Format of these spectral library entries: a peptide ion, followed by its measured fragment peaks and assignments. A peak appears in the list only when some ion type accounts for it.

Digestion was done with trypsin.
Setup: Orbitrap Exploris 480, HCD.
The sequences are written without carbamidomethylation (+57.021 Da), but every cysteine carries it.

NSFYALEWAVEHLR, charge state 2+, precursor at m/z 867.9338
110.071   12 <Imm-H>
120.081   100 <Imm-F>
136.076   28 <Imm-Y>
174.087   11 <a2>
175.119   22 <y1>
202.082   39 <b2>
207.112   10 <int. SF-CO>
235.107   13 <int. SF>
283.144   13 <int. FY-CO>
288.202   12 <y2>
311.139   9 <int. FY>
331.139   24 <b3-H2O>
349.150   85 <b3>
425.262   32 <y3>
512.212   12 <b4>
554.302   36 <y4>
566.225   9 <b5-NH3>
653.369   33 <y5>
696.338   11 <b6>
724.407   65 <y6>
910.487   87 <y7>
1039.531   89 <y8>
1152.612   86 <y9>
1223.653   98 <y10>
1386.714   56 <y11>
1533.784   12 <y12>
Probability correct: 0.99

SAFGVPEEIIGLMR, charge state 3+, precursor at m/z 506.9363
120.081   26 <Imm-F>
131.081   30 <a2>
158.092   3 <y1-NH3>
159.076   14 <b2>
171.112   4 <int. IG>
175.119   15 <y1>
199.107   10 <int. PE-CO>
205.097   7 <int. FG>
227.102   23 <int. PE>
284.196   3 <int. IIG>
289.133   11 <y2-NH3>
295.178   4 <y5^2+>
306.162   6 <y2>
345.155   6 <b4-H2O>
356.145   40 <int. PEE>
363.166   15 <b4>
419.243   9 <y3>
434.239   10 <a5>
444.223   5 <b5-H2O>
459.237   5 <y4-NH3>
462.234   13 <b5>
469.229   10 <int. PEEI>
476.264   100 <y4>
529.288   7 <y9^2+>
589.348   67 <y5>
702.432   17 <y6>
789.376   3 <a8>
817.373   6 <b8>
831.475   16 <y7>
960.518   9 <y8>
1057.570   11 <y9>
Probability correct: 0.99

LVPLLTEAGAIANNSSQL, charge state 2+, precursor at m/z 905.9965
185.165   63 <a2>
213.159   42 <b2>
242.150   100 <y2-H2O>
243.134   75 <y2-NH3>
260.160   77 <y2>
310.212   25 <b3>
324.227   70 <int. PLL>
330.166   36 <y3-NH3>
347.192   34 <y3>
387.161   26 <int. ANNS>
423.297   27 <b4>
425.275   41 <int. PLLT>
536.378   28 <b5>
554.318   41 <int. PLLTE>
625.353   52 <int. PLLTEA>
733.346   36 <y7>
837.508   30 <b8>
965.566   73 <b10>
1078.649   24 <b11>
Probability correct: 0.99